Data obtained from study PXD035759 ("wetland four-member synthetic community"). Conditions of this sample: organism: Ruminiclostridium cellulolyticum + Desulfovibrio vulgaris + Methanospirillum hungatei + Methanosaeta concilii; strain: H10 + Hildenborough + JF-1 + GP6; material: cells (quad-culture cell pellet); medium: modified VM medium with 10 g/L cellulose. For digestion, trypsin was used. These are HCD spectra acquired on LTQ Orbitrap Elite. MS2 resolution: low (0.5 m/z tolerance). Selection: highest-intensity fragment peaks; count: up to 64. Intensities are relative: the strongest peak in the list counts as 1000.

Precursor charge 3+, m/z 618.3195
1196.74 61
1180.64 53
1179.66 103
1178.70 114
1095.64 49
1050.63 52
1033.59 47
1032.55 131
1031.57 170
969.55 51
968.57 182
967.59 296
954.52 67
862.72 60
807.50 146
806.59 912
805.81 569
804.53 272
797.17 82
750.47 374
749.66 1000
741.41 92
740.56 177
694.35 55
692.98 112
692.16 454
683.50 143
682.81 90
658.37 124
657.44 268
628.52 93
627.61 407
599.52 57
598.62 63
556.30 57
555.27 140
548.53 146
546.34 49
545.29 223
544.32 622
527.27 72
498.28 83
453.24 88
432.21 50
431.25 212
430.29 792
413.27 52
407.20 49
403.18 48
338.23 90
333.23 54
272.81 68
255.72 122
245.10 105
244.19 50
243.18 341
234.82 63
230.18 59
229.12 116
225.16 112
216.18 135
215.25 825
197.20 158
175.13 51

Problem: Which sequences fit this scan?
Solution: ELLDEGTKYFINPTGR (prob. 99%)

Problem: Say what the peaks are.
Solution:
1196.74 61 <?>
1180.64 53 <?>
1179.66 103 <?>
1178.70 114 <y10-H2O or b10-H2O>
1095.64 49 <y9>
1050.63 52 <?>
1033.59 47 <?>
1032.55 131 <b9-H2O+i>
1031.57 170 <b9-H2O>
969.55 51 <?>
968.57 182 <y8+i>
967.59 296 <y8>
954.52 67 <?>
862.72 60 <y15²⁺>
807.50 146 <?>
806.59 912 <?>
805.81 569 <y14²⁺>
804.53 272 <y7>
797.17 82 <y14-H2O²⁺>
750.47 374 <?>
749.66 1000 <y13²⁺>
741.41 92 <?>
740.56 177 <y13-H2O²⁺>
694.35 55 <?>
692.98 112 <?>
692.16 454 <y12²⁺>
683.50 143 <?>
682.81 90 <?>
658.37 124 <y6+i>
657.44 268 <y6>
628.52 93 <?>
627.61 407 <y11²⁺>
599.52 57 <?>
598.62 63 <?>
556.30 57 <?>
555.27 140 <?>
548.53 146 <y9²⁺>
546.34 49 <?>
545.29 223 <y5+i>
544.32 622 <y5>
527.27 72 <y5-NH3>
498.28 83 <?>
453.24 88 <b4-H2O>
432.21 50 <?>
431.25 212 <y4+i>
430.29 792 <y4>
413.27 52 <y4-NH3>
407.20 49 <?>
403.18 48 <?>
338.23 90 <b3-H2O>
333.23 54 <y3>
272.81 68 <y5²⁺>
255.72 122 <?>
245.10 105 <?>
244.19 50 <?>
243.18 341 <b2>
234.82 63 <?>
230.18 59 <?>
229.12 116 <?>
225.16 112 <b2-H2O>
216.18 135 <?>
215.25 825 <a2>
197.20 158 <?>
175.13 51 <y1>